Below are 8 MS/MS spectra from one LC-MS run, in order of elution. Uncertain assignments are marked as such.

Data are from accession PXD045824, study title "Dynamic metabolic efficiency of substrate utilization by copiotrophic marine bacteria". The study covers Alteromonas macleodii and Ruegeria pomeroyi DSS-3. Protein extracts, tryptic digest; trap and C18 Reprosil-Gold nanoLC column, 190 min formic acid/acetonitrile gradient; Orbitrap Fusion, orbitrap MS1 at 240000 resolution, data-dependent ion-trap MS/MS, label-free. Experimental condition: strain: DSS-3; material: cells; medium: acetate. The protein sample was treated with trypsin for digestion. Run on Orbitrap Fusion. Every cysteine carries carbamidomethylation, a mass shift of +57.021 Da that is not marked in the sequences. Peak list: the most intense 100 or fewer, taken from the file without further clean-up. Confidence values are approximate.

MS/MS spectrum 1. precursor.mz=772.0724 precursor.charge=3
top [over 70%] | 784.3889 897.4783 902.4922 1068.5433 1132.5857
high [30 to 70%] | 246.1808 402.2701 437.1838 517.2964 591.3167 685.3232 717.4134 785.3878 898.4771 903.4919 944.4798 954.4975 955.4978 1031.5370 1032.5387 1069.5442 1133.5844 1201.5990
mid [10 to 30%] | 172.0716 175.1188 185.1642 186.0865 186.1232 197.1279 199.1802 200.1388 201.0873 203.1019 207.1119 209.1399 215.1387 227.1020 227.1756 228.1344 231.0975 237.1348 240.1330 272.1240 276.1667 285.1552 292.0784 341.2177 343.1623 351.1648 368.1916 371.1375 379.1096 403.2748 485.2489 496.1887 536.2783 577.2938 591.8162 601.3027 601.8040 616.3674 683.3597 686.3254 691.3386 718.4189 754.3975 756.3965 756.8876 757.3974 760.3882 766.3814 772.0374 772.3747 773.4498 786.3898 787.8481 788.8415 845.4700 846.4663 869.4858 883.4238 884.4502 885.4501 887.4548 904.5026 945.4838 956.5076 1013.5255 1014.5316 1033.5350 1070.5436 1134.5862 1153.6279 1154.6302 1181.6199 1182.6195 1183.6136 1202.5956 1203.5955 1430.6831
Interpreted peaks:
246.1808  y2 +VK
402.2701  y4 +GV
517.2964  y5 +D
616.3674  y6 +V
717.4134  y7 +T
845.4700  y8 +Q
902.4922  y9 +G
1031.5370  y10 +E
1132.5857  y11 +T
201.0873  b2 +AE
485.2489  b4 +QR
685.3232  b6 +AE
343.1623  b6²⁺
784.3889  b7 +V
897.4783  b8 +I
954.4975  b9 +G
1068.5433  b10 +N
1181.6199  b11 +L
591.3167  b11²⁺
1013.5255  y10-H2O
756.3965  y15-H2O²⁺
766.3814  b7-H2O
869.4858  a8
1153.6279  a11
172.0716  internal GN
186.0865  internal GQ
197.1279  internal LT-H2O
200.1388  internal NL-CO
203.1019  internal TE-CO
215.1387  internal LT
228.1344  internal NL
231.0975  internal TE
272.1240  internal VDG
285.1552  internal IGN
403.2748  y4 iso1
591.8162  b11²⁺ iso1
686.3254  b6 iso1
718.4189  y7 iso1
785.3878  b7 iso1
786.3898  b7 iso2
846.4663  y8 iso1
898.4771  b8 iso1
903.4919  y9 iso1
904.5026  y9 iso2
955.4978  b9 iso1
956.5076  b9 iso2
1014.5316  y10-H2O iso1
1032.5387  y10 iso1
1033.5350  y10 iso2
1069.5442  b10 iso1
1070.5436  b10 iso2
1133.5844  y11 iso1
1134.5862  y11 iso2
1154.6302  a11 iso1
1182.6195  b11 iso1
1183.6136  b11 iso2
Assignment: AEQRAEVIGNLTEGQTVDGVVK isolated at M+1
Conf.: firm, 99%
Theoretical neutral mass: 2312.1972 Da
Bonds covered: 16 of 21
Source protein: 30S ribosomal protein S1 (rpsA, Q5LVA0)
Protein positions: 183-204

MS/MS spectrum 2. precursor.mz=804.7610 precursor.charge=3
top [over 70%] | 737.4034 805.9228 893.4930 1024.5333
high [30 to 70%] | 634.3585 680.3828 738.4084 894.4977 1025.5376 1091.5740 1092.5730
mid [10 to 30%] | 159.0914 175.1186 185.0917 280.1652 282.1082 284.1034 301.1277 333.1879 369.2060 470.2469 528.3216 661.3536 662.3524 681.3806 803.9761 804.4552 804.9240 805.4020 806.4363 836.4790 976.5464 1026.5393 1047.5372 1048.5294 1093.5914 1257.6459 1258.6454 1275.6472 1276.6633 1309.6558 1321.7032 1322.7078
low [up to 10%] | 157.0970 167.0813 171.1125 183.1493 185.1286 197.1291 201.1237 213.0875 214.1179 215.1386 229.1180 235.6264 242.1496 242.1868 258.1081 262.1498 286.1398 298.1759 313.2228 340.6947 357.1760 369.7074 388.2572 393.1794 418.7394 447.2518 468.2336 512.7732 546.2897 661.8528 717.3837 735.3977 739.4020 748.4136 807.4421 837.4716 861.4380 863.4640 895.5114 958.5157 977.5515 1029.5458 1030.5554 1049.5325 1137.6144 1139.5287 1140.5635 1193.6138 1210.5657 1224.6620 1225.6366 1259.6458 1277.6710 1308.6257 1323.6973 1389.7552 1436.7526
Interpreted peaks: no assignments
Assignment: not identified

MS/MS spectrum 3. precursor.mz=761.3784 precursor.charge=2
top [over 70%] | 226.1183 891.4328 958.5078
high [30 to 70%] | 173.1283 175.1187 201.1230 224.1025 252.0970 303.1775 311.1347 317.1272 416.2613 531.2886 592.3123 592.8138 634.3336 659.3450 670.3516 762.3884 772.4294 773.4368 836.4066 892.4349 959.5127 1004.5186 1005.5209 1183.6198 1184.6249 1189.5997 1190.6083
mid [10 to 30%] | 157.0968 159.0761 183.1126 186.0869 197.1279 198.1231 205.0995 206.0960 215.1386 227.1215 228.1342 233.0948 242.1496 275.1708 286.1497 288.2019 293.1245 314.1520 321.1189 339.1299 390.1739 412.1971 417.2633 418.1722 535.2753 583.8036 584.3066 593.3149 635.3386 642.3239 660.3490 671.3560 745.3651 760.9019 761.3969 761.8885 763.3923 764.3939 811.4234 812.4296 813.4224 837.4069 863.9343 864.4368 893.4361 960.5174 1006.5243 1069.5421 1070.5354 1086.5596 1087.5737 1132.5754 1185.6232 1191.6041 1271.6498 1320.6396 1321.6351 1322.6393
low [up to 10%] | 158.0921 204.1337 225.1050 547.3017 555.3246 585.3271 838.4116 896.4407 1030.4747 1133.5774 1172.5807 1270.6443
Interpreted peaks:
175.1187  y1 +R
288.2019  y2 +L
416.2613  y3 +Q
531.2886  y4 +D
659.3450  y5 +Q
772.4294  y6 +L
958.5078  y7 +W
1086.5596  y8 +Q
1183.6198  y9 +P
592.3123  y9²⁺
1270.6443  y10 +S
252.0970  b3 +N(-17.03)GP
339.1299  b4 +S
158.0921  y1-NH3
642.3239  y5-NH3
1069.5421  y8-NH3
535.2753  y8-NH3²⁺
583.8036  y9-NH3²⁺
321.1189  b4-H2O
418.1722  b5-H2O
224.1025  a3
311.1347  a4
412.1971  internal PQW
225.1050  a3 iso1
417.2633  y3 iso1
584.3066  y9-NH3²⁺ iso1
592.8138  y9²⁺ iso1
593.3149  y9²⁺ iso2
660.3490  y5 iso1
773.4368  y6 iso1
959.5127  y7 iso1
960.5174  y7 iso2
1184.6249  y9 iso1
1185.6232  y9 iso2
1271.6498  y10 iso1
Assignment: N(-17.03)GPSPQWLQDQLR
Conf.: fair, 70%

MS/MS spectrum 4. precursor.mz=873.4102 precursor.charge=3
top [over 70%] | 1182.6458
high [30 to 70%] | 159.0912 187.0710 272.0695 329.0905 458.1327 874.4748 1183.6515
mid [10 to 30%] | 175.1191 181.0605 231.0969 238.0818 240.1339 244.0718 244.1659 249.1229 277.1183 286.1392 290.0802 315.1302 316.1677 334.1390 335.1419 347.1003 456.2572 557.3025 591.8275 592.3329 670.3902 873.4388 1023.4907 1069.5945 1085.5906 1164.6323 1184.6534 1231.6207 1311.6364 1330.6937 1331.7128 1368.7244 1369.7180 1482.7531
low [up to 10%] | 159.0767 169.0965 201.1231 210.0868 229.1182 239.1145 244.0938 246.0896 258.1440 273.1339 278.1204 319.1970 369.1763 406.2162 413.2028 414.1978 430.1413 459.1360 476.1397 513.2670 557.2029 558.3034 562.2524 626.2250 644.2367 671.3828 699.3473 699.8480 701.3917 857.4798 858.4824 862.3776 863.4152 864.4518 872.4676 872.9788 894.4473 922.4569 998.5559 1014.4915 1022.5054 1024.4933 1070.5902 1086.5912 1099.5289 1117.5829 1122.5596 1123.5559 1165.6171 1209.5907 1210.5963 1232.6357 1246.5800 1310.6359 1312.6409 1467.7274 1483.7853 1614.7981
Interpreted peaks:
319.1970  y3 +TAK
456.2572  y4 +H
557.3025  y5 +T
670.3902  y6 +I
998.5559  y9 +SQI
1085.5906  y10 +S
1182.6458  y11 +P
591.8275  y11²⁺
1368.7244  y12 +W
1482.7531  y13 +N
922.4569  y16²⁺ +TEM
1022.5054  y18²⁺ +SL
290.0802  b2 +EC
347.1003  b3 +G
476.1397  b4 +E
201.1231  y2-NH3
1164.6323  y11-H2O
1165.6171  y11-NH3
863.4152  y15-NH3²⁺
272.0695  b2-H2O
329.0905  b3-H2O
458.1327  b4-H2O
557.2029  b5-H2O
644.2367  b6-H2O
159.0767  internal GE-CO
187.0710  internal GE
229.1182  internal EV
231.0969  internal TE
239.1145  internal TH
246.0896  internal MN
286.1392  internal GEV
513.2670  internal PSSQI
159.0912  imm(W)
459.1360  b4-H2O iso1
558.3034  y5 iso1
592.3329  y11²⁺ iso1
1086.5912  y10 iso1
1183.6515  y11 iso1
1184.6534  y11 iso2
1369.7180  y12 iso1
Assignment: ECGEVSLTEMNWPSSQIITHTAK
Conf.: firm, 99%
Theoretical neutral mass: 2617.2152 Da
Bonds covered: 14 of 22
Source protein: Glycine betaine/proline ABC transporter, periplasmic glycine betaine/proline-binding protein (SPO2441, Q5LQP7)
Protein positions: 26-48
Peptide ends: one end was not made by the enzyme

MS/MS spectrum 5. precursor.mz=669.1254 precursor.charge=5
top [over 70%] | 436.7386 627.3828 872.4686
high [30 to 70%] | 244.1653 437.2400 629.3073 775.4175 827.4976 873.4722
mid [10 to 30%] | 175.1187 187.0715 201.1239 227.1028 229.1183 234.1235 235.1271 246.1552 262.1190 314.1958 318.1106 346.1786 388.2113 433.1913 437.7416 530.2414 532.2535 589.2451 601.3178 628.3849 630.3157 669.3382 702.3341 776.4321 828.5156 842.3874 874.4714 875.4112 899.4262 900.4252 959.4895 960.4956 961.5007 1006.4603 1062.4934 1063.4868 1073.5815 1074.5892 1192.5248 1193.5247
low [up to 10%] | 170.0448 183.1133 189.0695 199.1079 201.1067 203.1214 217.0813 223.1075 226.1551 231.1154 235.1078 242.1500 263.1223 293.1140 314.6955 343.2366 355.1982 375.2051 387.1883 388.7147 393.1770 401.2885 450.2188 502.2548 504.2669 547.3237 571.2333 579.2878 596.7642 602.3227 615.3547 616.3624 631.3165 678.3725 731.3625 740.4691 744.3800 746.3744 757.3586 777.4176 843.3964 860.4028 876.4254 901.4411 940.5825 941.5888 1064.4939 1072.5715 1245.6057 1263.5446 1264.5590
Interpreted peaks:
244.1653  y2 +PK
343.2366  y3 +V
547.3237  y5 +GF
775.4175  y7 +PM
388.2113  y7²⁺
872.4686  y8 +P
436.7386  y8²⁺
229.1183  b2 +LD
589.2451  b6
702.3341  b7 +I
860.4028  b9 +AS
226.1551  y2-H2O
571.2333  b6-H2O
842.3874  b9-H2O
201.1239  a2
242.1500  internal GIA
318.1106  internal EMG
355.1982  internal PEK
393.1770  internal ASYA
433.1913  internal PMGF
437.2400  internal EIPP
530.2414  internal PPMGF
629.3073  internal PPMGFV
746.3744  internal PEKDLY
388.7147  y7²⁺ iso1
630.3157  internal PPMGFV iso1
631.3165  internal PPMGFV iso2
843.3964  b9-H2O iso1
873.4722  y8 iso1
874.4714  y8 iso2
Assignment: LDTDSGIASYAAPEKDLYEMGEIPPMGFVPK
Conf.: good, 90%
Theoretical neutral mass: 3340.5883 Da
Bonds covered: 9 of 30
Source protein: Crotonyl-CoA reductase (ccrA, Q5LXF6)
Protein positions: 3-33
Peptide ends: one end was not made by the enzyme

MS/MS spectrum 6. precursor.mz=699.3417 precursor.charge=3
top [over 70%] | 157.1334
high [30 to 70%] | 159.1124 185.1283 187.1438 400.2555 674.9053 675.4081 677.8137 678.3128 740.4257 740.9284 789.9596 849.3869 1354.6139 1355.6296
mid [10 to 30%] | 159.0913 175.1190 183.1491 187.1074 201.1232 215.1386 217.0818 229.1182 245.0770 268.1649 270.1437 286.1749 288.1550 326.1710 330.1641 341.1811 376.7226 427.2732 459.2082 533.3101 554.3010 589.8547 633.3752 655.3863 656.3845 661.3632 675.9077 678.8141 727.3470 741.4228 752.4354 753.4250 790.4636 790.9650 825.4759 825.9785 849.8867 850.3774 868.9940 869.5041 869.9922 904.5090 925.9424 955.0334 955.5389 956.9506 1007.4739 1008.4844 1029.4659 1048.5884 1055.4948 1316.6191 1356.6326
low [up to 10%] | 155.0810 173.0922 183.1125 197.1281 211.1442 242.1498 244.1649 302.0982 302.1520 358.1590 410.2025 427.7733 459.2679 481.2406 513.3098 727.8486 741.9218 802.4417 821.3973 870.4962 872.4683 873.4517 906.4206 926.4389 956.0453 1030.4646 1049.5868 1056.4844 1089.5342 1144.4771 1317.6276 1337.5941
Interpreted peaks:
400.2555  y4
661.3632  y6 +FN
821.3973  y7 +C
1007.4739  y8 +W
1144.4771  y9 +D(+21.98)
1354.6139  y11 +PL
677.8137  y11²⁺
727.3470  y12²⁺ +V
849.3869  y14²⁺ +DE
185.1283  b2 +AI
286.1749  b3 +T
1089.5342  b10
1337.5941  y11-NH3
268.1649  b3-H2O
157.1334  a2
326.1710  internal EVP
330.1641  internal TID
358.1590  internal IDE
459.2082  internal TIDE
159.0913  imm(W)
678.3128  y11²⁺ iso1
678.8141  y11²⁺ iso2
727.8486  y12²⁺ iso1
849.8867  y14²⁺ iso1
1008.4844  y8 iso1
Assignment: AITIDEVPLDWCFNPGVK and a sodium ion in place of a proton (+21.982 Da), position not fixed by the fragments
Conf.: good, 90%
Source protein: Cyclase, putative (SPO0835, Q5LV67)
Protein positions: 94-111

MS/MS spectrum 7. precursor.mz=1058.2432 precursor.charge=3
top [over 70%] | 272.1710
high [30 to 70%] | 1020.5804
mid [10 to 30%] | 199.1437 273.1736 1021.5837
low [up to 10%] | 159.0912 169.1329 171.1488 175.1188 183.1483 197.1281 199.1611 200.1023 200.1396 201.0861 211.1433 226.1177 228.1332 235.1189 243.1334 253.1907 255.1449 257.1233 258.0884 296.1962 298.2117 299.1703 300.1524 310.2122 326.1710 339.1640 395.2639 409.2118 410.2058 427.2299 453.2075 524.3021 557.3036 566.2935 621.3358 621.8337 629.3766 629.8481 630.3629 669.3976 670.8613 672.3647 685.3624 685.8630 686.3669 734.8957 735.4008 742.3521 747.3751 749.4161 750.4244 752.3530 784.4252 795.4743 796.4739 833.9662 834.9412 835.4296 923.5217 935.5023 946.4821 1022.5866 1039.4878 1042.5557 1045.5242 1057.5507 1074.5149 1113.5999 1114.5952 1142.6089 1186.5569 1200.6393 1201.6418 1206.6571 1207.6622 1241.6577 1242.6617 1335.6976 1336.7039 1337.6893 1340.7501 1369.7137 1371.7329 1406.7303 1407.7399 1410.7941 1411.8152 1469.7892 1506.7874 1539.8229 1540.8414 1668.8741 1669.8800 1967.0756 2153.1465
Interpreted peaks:
175.1188  y1 +R
272.1710  y2 +P
795.4743  y7
923.5217  y9 +GA
1020.5804  y10 +P
1206.6571  y11 +W
1335.6976  y12 +E
1406.7303  y13 +A
199.1437  b2 +VV
298.2117  b3 +V
395.2639  b4 +P
621.3358  b12²⁺
1340.7501  b13 +V
1411.8152  b14 +A
1539.8229  b15 +Q
1967.0756  b19
2153.1465  b20 +W
255.1449  y2-NH3
235.1189  y4-NH3²⁺
171.1488  a2
169.1329  internal VP-CO
197.1281  internal VP
200.1023  internal AQ
200.1396  internal QV-CO
201.0861  internal AE
226.1177  internal PGA
228.1332  internal QV
257.1233  internal QQ
296.1962  internal VVP
299.1703  internal VAQ
300.1524  internal Q(+0.98)VA
310.2122  internal PVL
427.2299  internal VAQQ
629.3766  internal PVVPHV
159.0912  imm(W)
273.1736  y2 iso1
621.8337  b12²⁺ iso1
796.4739  y7 iso1
1021.5837  y10 iso1
1022.5866  y10 iso2
1207.6622  y11 iso1
1336.7039  y12 iso1
1407.7399  y13 iso1
Assignment: VVVPVVPHVADQ(+0.98)VAQQVAEWPGAPVLVDPR
Conf.: tentative, 50%
Competing matches: VVVPVVPHVADQVAQQVAEWPGAPVLVDPR isolated at M+1, speculative, 20%; VVVPVVPHVADQVAQ(+0.98)QVAEWPGAPVLVDPR, speculative, 5%

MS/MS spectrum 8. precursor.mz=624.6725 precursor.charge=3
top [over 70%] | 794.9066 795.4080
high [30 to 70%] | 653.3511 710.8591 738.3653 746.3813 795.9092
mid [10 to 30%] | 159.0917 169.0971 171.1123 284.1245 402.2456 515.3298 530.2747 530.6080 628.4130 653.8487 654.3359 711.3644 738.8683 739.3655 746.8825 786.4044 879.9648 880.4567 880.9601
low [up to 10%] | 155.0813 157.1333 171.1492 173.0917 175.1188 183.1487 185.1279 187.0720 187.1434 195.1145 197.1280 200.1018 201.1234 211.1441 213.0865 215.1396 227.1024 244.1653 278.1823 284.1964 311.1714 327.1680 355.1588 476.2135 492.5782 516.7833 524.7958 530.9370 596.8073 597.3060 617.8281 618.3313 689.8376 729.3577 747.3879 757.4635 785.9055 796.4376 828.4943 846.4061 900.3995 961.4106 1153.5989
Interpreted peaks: no assignments
Assignment: no confident match